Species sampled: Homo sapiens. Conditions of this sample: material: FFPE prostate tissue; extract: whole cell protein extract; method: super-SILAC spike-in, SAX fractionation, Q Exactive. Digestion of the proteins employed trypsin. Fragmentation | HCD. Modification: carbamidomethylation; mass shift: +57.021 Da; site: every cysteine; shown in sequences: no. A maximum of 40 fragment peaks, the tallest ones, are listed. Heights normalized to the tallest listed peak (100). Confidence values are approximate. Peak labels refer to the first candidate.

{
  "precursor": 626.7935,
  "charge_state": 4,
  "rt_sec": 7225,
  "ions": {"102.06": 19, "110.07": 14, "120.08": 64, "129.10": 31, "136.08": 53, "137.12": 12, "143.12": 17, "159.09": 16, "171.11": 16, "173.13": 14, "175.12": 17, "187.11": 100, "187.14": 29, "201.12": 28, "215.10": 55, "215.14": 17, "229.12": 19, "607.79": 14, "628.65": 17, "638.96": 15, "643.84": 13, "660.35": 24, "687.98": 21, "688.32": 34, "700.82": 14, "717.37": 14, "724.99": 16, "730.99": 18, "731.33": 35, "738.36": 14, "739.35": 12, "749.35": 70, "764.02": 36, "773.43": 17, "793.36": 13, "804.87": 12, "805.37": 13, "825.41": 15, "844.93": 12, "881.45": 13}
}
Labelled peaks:
mz,ion
187.11,a2
749.35,y13++
120.08,immonium F
215.10,b2
764.02,y19+++
731.33,y18+++ isotope
688.32,y17+++ isotope
201.12,internal VE-CO
660.35,y5
687.98,y17+++
229.12,internal VE
102.06,immonium E
730.99,y18+++
773.43,y6
175.12,y1
159.09,immonium W
638.96,y16+++
110.07,immonium H
700.82,y12++
607.79,y10++
805.37,y14-H2O++ isotope
804.87,y14-H2O++
Peptide matches:
- DVVEFCKEPGEGSCHLAEVWR (confident)
Modifications: only the fixed ones
Elemental formula: C108H162N30O35S2
Calculated mass: 2503.1260 Da
Share of listed intensity explained: 67%
Bonds covered: 10 of 20
Protein match: Apoptosis-stimulating of p53 protein 1 (PPP1R13B, Q96KQ4)
Location: 30-50
Organism: Homo sapiens
Measured neutral mass: 2503.145 Da
Residues whose order the peaks leave open: D1-V2, C6-E8, G10-E11, G12-H15, A17-W20